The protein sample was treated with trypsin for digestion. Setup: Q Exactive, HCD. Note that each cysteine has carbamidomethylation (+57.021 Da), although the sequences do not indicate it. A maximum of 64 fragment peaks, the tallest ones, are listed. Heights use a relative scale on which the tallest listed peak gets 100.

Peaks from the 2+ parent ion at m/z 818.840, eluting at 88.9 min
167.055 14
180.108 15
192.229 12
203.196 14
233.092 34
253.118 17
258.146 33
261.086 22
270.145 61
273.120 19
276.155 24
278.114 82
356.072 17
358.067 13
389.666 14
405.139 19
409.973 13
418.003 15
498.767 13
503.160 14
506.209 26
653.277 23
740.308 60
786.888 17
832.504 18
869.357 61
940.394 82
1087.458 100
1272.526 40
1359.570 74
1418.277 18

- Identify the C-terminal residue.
  Lysine (K)

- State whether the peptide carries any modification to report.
  Modifications to report: none.

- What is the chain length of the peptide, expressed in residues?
  Residues: 14.

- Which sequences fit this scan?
  1) YNSGQFAESFDDEK: 0.99

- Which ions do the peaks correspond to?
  {"y2-18": 258.146, "b2-17": 261.086, "internal-SGQ": 273.120, "y2": 276.155, "b2": 278.114, "b4-17": 405.139, "y4": 506.209, "y5": 653.277, "y6": 740.308, "y7": 869.357, "y8": 940.394, "y9": 1087.458, "y11": 1272.526, "y12": 1359.570}

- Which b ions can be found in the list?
  b2.

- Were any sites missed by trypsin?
  The peptide contains none.